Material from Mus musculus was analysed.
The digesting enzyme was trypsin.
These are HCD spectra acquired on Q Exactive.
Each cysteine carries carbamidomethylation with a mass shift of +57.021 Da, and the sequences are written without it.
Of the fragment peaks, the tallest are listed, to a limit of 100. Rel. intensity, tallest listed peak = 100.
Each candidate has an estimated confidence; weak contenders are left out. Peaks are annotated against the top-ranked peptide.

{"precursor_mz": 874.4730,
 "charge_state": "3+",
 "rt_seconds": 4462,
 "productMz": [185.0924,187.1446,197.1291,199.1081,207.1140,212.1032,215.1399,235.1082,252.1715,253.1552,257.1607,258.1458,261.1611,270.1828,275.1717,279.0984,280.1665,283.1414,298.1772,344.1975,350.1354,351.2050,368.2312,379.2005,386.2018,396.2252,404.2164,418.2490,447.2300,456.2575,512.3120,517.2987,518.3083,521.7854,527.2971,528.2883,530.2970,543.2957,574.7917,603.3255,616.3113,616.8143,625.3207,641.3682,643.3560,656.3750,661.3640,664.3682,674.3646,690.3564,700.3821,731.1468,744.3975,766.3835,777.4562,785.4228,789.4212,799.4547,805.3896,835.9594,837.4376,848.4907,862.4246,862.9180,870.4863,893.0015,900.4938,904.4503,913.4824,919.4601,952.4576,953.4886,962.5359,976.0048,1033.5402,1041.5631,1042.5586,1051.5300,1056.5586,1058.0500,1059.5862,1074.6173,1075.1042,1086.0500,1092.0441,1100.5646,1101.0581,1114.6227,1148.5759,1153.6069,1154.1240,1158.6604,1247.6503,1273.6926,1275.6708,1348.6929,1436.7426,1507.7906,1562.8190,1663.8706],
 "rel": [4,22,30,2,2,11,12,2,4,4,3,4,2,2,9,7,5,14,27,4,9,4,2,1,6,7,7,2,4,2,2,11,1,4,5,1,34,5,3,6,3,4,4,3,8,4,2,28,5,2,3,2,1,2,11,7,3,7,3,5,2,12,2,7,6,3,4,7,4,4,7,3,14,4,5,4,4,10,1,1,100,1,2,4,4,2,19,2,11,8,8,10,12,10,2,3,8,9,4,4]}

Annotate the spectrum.
- y9, 1059.5862
- y9(2+), 530.2970
- b2-H2O, 197.1291
- y5, 664.3682
- b3-H2O, 298.1772
- a2, 187.1446
- y8, 962.5359
- internal-PNA, 283.1414
- y7, 848.4907
- b2, 215.1399
- y4, 517.2987
- internal-PN, 212.1032
- y6, 777.4562
- y10, 1158.6604
- y11, 1273.6926
- internal-AYD, 350.1354
- y2, 275.1717
- y13, 1507.7906
- y12, 1436.7426
- y20(2+), 1153.6069
- internal-PVFGK[GG], 643.3560
- internal-PNAI, 396.2252
- y3, 404.2164
- internal-YD, 279.0984
- y3-H2O, 386.2018
- internal-PNAIF, 543.2957
- y15, 1663.8706
- internal-PNAIFL, 656.3750
- y9-NH3, 1042.5586
- b14, 1562.8190
- y2-NH3, 258.1458
- y9-NH3(2+), 521.7854
- internal-PVF, 344.1975
- y9-H2O, 1041.5631
- b6-H2O, 641.3682
- y2-H2O, 257.1607
- internal-PVFGK[GG]G, 700.3821
- internal-GK[GG]GV, 456.2575
- internal-AY, 235.1082
- internal-TP, 199.1081
- internal-IF, 261.1611
- b10, 1114.6227
- b5, 512.3120
- internal-AY-CO, 207.1140

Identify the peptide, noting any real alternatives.
LTTPVFGK[GG]GVAYDVPNAIFLEQK
Probability: 99%
Next best: none

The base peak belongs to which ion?
mz=1059.5862; ion=y9; description=the last 9 residues (PNAIFLEQK), charge 1+

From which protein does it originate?
Lanosterol 14-alpha demethylase (Cyp51a1, Q8K0C4), residues 134 to 156.

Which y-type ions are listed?
y2, y3, y4, y5, y6, y7, y8, y9, y10, y11, y12, y13, y15 and y20.

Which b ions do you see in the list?
b2, b5, b10 and b14.